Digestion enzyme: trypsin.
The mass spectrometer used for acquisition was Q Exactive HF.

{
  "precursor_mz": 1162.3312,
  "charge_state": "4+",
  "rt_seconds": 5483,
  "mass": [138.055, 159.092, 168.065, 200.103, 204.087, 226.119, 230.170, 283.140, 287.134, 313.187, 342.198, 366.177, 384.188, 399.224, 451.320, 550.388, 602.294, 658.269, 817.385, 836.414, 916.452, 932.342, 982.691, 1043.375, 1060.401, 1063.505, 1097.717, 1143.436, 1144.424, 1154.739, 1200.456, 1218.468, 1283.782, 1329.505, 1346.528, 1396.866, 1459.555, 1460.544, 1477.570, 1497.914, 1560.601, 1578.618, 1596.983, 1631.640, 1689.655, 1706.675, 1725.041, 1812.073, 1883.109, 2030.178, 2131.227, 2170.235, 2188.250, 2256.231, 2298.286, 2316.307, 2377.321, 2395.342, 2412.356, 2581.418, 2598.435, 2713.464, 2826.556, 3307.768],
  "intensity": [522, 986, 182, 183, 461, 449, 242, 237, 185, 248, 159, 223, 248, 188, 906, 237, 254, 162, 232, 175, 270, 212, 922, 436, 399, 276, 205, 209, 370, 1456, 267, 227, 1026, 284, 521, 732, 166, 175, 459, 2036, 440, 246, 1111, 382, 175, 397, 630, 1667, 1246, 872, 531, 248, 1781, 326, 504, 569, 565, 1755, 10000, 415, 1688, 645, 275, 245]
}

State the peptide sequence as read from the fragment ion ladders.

Precursor at m/z 1162.3312 and 4+, hence neutral mass 4645.296 Da.

For the y series, read from the C-terminus and start from water plus a proton (19.018):
y1 451.320: +432.302 = K(+304.21)
y2 550.388: +99.068 = V
y3 982.691: +432.303 = K(+304.21)
y4 1097.717: +115.026 = D
y5 1154.739: +57.022 = G
y6 1283.782: +129.043 = E
y7 1396.866: +113.084 = L/I
y8 1497.914: +101.048 = T
y9 1596.983: +99.069 = V
y10 1725.041: +128.058 = Q
y11 1812.073: +87.032 = S
y12 1883.109: +71.036 = A
y13 2030.178: +147.069 = F
y14 2131.227: +101.049 = T
y15 2188.250: +57.023 = G
y16 2316.307: +128.057 = Q
Subtract the last y ion from the whole peptide (MH+): 2330.00 = a gap of unknown composition

With a proton (1.007) as the starting point, the b ladder from the N-terminus reads:
b2 200.103: +199.096 = a gap that may be A + Q (this step gives no order)
b3 313.187: +113.084 = L/I
b? 658.269: +345.082 = a gap of unknown composition
b? 932.342: +274.073 = a gap that may be C(+57.02) + N (this step gives no order)
b? 1060.401: +128.059 = Q
b? 1218.468: +158.067 = a gap that may be A + S, or G + T (this step gives no order)
b? 1346.528: +128.060 = Q
b? 1477.570: +131.042 = M
b? 1578.618: +101.048 = T
b? 1706.675: +128.057 = a gap that may be Q, or A + G (this step gives no order)

Joining the ladders at b 1706.675 and y 2316.307: 624.33 = a gap of unknown composition

Reading, N- to C-terminus: [199.096]L[345.082][274.073]Q[158.067]QMT[128.057][624.33]QGTFASQVTLEGDK[+304.2071]VK[+304.2071] (unresolved stretches are given as masses). L = Leu or Ile.

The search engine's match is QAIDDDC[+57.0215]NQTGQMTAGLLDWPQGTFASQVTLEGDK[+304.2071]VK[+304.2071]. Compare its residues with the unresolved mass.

199.096 = QA (calculated 199.096)
345.082 = DDD (calculated 345.081)
274.073 = C[+57.0215]N (calculated 274.074)
158.067 = TG (calculated 158.069)
128.057 = AG (calculated 128.059)
624.33 = LLDWP (calculated 624.327)
Calculated mass 4645.293 Da; observed 4645.296 Da.

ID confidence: almost certain, 99%
Peak annotations:
immonium W	159.09
b(2)	200.10
int. PQ	226.12
int. PQG	283.14
int. QTG	287.13
b(3)	313.19
int. PQGT	384.19
int. GLLD	399.22
y(1)	451.32
y(2)	550.39
int. PQGTFA	602.29
b(6)	658.27
b(8)	932.34
y(3)	982.69
b(9)-17	1043.38
b(9)	1060.40
y(4)	1097.72
b(10)-18	1143.44
b(10)-17	1144.42
y(5)	1154.74
b(11)-18	1200.46
b(11)	1218.47
y(6)	1283.78
b(12)-17	1329.51
b(12)	1346.53
y(7)	1396.87
b(13)-18	1459.56
b(13)-17	1460.54
b(13)	1477.57
y(8)	1497.91
b(14)-18	1560.60
b(14)	1578.62
y(9)	1596.98
b(15)-18	1631.64
b(16)-17	1689.66
b(16)	1706.68
y(10)	1725.04
y(11)	1812.07
y(12)	1883.11
y(13)	2030.18
y(14)	2131.23
y(15)-18	2170.24
y(15)	2188.25
y(16)-18	2298.29
y(16)	2316.31
y(17)-18	2395.34
y(18)-18	2581.42